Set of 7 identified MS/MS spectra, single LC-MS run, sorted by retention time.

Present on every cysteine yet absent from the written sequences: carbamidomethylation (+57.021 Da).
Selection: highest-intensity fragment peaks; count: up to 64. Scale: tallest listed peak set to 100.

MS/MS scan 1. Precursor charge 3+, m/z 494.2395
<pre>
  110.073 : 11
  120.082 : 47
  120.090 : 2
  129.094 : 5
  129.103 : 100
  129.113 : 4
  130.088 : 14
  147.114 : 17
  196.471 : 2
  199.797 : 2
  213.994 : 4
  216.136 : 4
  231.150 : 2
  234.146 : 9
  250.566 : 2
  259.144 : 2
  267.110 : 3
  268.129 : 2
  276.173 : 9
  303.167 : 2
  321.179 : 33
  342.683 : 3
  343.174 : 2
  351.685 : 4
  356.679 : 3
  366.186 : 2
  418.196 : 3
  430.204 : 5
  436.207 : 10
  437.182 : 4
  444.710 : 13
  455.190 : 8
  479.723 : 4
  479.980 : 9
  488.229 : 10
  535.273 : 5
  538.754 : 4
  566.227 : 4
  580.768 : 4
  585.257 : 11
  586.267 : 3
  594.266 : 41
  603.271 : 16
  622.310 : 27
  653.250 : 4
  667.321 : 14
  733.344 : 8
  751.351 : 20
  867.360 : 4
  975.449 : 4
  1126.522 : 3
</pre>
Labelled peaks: 147.114 y1; 234.146 y2; 321.179 y3; 436.207 y4; 535.273 y5; 622.310 y6; 751.351 y7; 444.710 y8²⁺; 975.449 y9; 488.229 y9²⁺; 538.754 y10²⁺; 603.271 y11²⁺; 667.321 y12²⁺; 276.173 b2; 430.204 b7²⁺; 580.768 b10²⁺; 129.103 y1-H2O; 130.088 y1-NH3; 216.136 y2-H2O; 303.167 y3-H2O; 418.196 y4-H2O; 733.344 y7-H2O; 594.266 y11-H2O²⁺; 259.144 b2-NH3; 356.679 b6-H2O²⁺; 267.110 int(HE); 455.190 int(ETSH); 110.073 immonium H; 120.082 immonium F
Sequence: FKETSHESVDSSK
Confidence: secure, 99%
Formula: C62H97N17O25 | Calculated mass: 1479.6842 Da | Cleavages seen: 12 of 12 | Protein's organism: Homo sapiens

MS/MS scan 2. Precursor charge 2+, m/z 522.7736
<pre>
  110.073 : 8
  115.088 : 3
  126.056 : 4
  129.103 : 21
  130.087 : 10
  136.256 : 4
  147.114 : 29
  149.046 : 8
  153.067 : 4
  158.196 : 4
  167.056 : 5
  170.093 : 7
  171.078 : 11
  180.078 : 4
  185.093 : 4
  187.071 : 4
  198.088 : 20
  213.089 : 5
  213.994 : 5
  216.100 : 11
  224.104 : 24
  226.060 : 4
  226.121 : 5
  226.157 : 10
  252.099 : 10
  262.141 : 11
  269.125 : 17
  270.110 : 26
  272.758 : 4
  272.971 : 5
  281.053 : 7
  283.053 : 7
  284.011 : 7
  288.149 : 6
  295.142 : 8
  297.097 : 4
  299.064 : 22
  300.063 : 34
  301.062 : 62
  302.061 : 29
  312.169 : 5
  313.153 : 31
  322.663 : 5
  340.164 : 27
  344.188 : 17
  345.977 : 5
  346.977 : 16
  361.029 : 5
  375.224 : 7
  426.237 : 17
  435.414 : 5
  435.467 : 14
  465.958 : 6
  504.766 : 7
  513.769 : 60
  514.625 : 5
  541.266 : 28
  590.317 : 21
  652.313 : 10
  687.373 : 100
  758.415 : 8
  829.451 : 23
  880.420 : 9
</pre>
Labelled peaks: 147.114 y1; 262.141 y2; 375.224 y3; 590.317 y5; 687.373 y6; 344.188 y6²⁺; 758.415 y7; 829.451 y8; 216.100 b2; 129.103 y1-H2O; 130.087 y1-NH3; 198.088 b2-H2O; 269.125 b3-H2O; 270.110 b3-NH3; 340.164 b4-H2O; 652.313 b7-H2O; 880.420 b9-H2O; 513.769 prec-H2O²⁺; 185.093 int(PS); 295.142 int(PSQ-H2O); 313.153 int(PSQ); 426.237 int(PSQL); 541.266 int(PSQLD)
Sequence: QSAAPSQLDK
Confidence: secure, 99%
Formula: C43H73N13O17 | Calculated mass: 1043.5247 Da | Cleavages seen: 7 of 9

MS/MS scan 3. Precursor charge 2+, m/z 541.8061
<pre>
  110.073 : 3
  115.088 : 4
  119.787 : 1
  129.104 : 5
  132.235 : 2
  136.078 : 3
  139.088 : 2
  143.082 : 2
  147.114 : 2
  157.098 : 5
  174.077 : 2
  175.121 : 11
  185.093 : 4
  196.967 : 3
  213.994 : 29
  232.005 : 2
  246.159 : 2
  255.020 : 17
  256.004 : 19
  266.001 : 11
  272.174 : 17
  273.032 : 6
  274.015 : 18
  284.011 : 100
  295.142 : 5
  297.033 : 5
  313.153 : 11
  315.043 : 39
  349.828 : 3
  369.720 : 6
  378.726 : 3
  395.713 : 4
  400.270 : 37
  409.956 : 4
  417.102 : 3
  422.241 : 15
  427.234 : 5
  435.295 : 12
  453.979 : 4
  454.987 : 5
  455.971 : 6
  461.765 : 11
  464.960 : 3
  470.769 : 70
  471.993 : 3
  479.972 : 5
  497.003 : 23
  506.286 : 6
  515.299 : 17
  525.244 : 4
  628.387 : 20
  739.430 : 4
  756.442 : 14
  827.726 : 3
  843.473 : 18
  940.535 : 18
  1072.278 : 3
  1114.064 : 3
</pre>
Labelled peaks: 175.121 y1; 272.174 y2; 400.270 y3; 515.299 y4; 628.387 y5; 756.442 y6; 378.726 y6²⁺; 843.473 y7; 422.241 y7²⁺; 940.535 y8; 470.769 y8²⁺; 506.286 y9²⁺; 143.082 b2; 369.720 y6-H2O²⁺; 461.765 y8-H2O²⁺; 115.088 a2; 157.098 int(PS-CO); 185.093 int(PS); 295.142 int(PSQ-H2O); 313.153 int(PSQ)
Sequence: AAPSQLDKPR
Confidence: secure, 99%
Formula: C46H79N15O15 | Calculated mass: 1081.5880 Da | Cleavages seen: 9 of 9

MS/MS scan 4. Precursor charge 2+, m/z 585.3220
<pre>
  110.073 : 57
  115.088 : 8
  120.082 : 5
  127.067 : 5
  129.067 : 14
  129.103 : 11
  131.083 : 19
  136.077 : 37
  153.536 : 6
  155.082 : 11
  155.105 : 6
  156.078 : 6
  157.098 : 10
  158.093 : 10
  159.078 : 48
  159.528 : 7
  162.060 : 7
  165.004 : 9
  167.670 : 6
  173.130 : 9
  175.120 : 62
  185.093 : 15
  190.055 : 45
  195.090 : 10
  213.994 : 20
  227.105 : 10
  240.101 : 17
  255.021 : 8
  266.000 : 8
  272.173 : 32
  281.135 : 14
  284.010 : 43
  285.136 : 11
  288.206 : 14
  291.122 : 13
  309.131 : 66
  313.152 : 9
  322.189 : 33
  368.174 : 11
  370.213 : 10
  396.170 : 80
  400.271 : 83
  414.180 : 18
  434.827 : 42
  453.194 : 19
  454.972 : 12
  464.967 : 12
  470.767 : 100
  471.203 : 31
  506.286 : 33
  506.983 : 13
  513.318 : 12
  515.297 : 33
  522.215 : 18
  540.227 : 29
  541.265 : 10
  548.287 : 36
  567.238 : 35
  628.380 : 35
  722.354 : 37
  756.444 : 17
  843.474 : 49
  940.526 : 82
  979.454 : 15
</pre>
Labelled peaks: 175.120 y1; 272.173 y2; 400.271 y3; 515.297 y4; 628.380 y5; 756.444 y6; 843.474 y7; 940.526 y8; 470.767 y8²⁺; 506.286 y9²⁺; 159.078 b2; 158.093 y1-NH3; 370.213 y6-NH3²⁺; 131.083 a2; 313.152 int(PSQ); 541.265 int(PSQLD)
Sequence: SAAPSQLDKPR
Confidence: secure, 99%
Formula: C49H84N16O17 | Calculated mass: 1168.6200 Da | Cleavages seen: 9 of 10

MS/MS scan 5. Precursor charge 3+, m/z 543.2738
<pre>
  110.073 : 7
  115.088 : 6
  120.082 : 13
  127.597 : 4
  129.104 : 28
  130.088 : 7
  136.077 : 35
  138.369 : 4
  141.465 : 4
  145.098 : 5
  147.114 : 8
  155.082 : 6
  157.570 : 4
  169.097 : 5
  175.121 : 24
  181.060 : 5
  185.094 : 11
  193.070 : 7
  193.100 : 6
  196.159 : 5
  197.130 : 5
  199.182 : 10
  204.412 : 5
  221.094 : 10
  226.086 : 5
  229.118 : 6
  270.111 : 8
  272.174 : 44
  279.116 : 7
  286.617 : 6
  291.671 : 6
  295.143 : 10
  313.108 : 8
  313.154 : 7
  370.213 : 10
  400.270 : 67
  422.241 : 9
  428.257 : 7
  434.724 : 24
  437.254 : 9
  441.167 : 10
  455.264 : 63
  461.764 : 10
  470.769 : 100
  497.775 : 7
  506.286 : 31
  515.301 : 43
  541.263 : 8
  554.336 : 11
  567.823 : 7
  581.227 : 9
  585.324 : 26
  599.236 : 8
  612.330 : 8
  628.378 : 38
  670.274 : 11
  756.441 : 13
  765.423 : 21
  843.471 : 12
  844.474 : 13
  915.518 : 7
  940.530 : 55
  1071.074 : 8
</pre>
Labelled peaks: 175.121 y1; 272.174 y2; 400.270 y3; 515.301 y4; 628.378 y5; 756.441 y6; 843.471 y7; 422.241 y7²⁺; 940.530 y8; 470.769 y8²⁺; 506.286 y9²⁺; 585.324 y11²⁺; 370.213 y6-NH3²⁺; 461.764 y8-H2O²⁺; 497.775 y9-NH3²⁺; 169.097 int(AP); 185.094 int(PS); 229.118 int(LD); 295.143 int(PSQ-H2O); 313.154 int(PSQ); 541.263 int(PSQLD)
Sequence: [Acetyl]-KCQSAAPSQLDKPR
Confidence: probable, 90%
Formula: C67H114N22O23S | Calculated mass: 1626.8148 Da | Cleavages seen: 10 of 13

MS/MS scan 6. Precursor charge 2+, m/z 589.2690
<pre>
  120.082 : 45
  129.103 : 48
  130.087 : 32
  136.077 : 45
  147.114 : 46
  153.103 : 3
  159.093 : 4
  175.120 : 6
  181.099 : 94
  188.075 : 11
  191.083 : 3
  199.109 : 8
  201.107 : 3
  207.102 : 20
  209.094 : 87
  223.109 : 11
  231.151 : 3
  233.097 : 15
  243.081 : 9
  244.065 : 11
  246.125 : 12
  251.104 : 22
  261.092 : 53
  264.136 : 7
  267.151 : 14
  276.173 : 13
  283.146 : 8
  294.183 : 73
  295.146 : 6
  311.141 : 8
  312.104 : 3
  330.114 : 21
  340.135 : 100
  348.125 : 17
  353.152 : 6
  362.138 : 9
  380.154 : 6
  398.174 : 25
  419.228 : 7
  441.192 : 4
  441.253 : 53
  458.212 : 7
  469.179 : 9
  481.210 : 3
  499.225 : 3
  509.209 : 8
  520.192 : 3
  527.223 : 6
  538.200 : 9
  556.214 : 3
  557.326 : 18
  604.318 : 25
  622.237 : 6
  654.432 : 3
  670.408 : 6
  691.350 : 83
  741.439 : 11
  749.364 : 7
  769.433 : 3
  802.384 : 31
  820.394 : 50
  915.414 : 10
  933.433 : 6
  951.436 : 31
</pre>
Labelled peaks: 147.114 y1; 294.183 y2; 441.253 y3; 604.318 y4; 691.350 y5; 820.394 y6; 951.436 y7; 129.103 y1-H2O; 130.087 y1-NH3; 276.173 y2-H2O; 802.384 y6-H2O; 933.433 y7-H2O; 209.094 b2-H2O; 340.135 b3-H2O; 469.179 b4-H2O; 556.214 b5-H2O; 199.109 a2; 223.109 int(SY-CO); 233.097 int(ME-CO); 243.081 int(ME-H2O); 251.104 int(SY); 261.092 int(ME); 267.151 int(FF-CO); 283.146 int(YF-CO); 295.146 int(FF); 311.141 int(YF); 330.114 int(MES-H2O); 348.125 int(MES); 398.174 int(SYF); 458.212 int(YFF); 120.082 immonium F; 136.077 immonium Y
Sequence: EPMESYFFK
Confidence: secure, 99%
Formula: C56H76N10O16S | Calculated mass: 1176.5161 Da | Cleavages seen: 7 of 8 | Protein's organism: Homo sapiens

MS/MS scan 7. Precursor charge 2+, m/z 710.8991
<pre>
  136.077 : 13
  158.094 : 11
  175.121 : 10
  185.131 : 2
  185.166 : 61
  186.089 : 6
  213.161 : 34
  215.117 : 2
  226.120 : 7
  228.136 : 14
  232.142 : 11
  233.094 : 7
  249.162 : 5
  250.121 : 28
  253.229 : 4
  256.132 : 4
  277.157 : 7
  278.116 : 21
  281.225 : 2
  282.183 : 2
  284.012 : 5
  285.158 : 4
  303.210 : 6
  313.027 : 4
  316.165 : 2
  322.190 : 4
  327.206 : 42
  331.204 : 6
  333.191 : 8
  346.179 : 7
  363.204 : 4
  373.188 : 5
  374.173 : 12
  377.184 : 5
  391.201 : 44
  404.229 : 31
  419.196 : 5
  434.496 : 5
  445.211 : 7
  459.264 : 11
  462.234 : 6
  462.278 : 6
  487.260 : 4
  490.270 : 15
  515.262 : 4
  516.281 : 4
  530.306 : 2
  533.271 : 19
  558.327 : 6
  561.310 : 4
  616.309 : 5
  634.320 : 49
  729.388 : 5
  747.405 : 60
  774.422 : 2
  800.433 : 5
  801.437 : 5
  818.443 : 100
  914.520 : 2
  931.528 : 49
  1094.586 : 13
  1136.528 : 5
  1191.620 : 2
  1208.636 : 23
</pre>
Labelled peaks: 175.121 y1; 232.142 y2; 333.191 y3; 404.229 y4; 533.271 y5; 634.320 y6; 747.405 y7; 818.443 y8; 931.528 y9; 1094.586 y10; 1208.636 y11; 213.161 b2; 327.206 b3; 490.270 b4; 158.094 y1-NH3; 215.117 y2-NH3; 316.165 y3-NH3; 515.262 y5-H2O; 616.309 y6-H2O; 729.388 y7-H2O; 800.433 y8-H2O; 1191.620 y11-NH3; 185.166 a2; 462.278 a4; 185.131 int(LA); 228.136 int(IN); 249.162 int(YL-CO); 250.121 int(NY-CO); 277.157 int(YL); 278.116 int(NY); 391.201 int(INY); 136.077 immonium Y; 801.437 y8-H2O 13C
Sequence: VINYLALTEATGR
Confidence: secure, 99%
Formula: C63H105N17O20 | Calculated mass: 1419.7722 Da | Cleavages seen: 11 of 12 | Protein's organism: Homo sapiens

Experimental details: Material from Homo sapiens was analysed. These are HCD spectra.